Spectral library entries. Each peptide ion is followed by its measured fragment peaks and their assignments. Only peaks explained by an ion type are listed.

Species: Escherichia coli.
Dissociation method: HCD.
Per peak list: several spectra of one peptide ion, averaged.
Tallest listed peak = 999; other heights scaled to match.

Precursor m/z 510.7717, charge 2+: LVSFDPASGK
120.081 <308> imm F;
129.102 <197> y1-H2O;
130.086 <72> y1-NH3;
147.113 <173> y1;
169.097 <36> internal PA;
185.165 <999> a2;
186.124 <84> y2-H2O;
187.107 <43> y2-NH3;
204.134 <322> y2;
207.113 <98> internal SF-CO;
213.159 <274> b2;
235.108 <67> internal SF;
256.129 <40> internal PAS;
291.165 <145> y3;
300.191 <29> b3;
350.135 <51> internal SFD;
362.203 <31> y4;
441.245 <55> y5-H2O;
459.255 <737> y5;
574.284 <156> y6;
721.351 <81> y7;
790.371 <29> y8-H2O;
808.382 <757> y8;
907.450 <77> y9
Conf.: 0.99

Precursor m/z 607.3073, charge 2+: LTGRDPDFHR
110.071 <269> imm H;
158.092 <106> y1-NH3;
175.119 <999> y1;
187.144 <227> a2;
215.138 <166> b2;
312.174 <113> y2;
428.260 <91> b4;
459.246 <908> y3;
543.288 <884> b5;
598.301 <281> precursor-H2O^2+;
598.797 <433> precursor-NH3^2+;
671.325 <917> y5;
755.367 <791> b7;
786.358 <105> y6;
902.425 <118> b8;
982.440 <107> y8-NH3;
1039.495 <238> b9
Conf.: 0.99

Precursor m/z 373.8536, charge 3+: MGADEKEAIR
102.056 <105> imm E;
104.053 <999> imm M;
158.093 <115> y1-NH3;
175.119 <614> y1;
189.070 <79> b2;
288.204 <98> y2;
308.693 <118> y5^2+;
359.241 <354> y3;
364.209 <280> y6-H2O^2+;
430.728 <161> y7^2+;
466.247 <106> y8^2+;
488.284 <643> y4;
494.757 <398> y9^2+;
616.379 <302> y5;
745.421 <146> y6;
860.448 <174> y7
Conf.: 0.99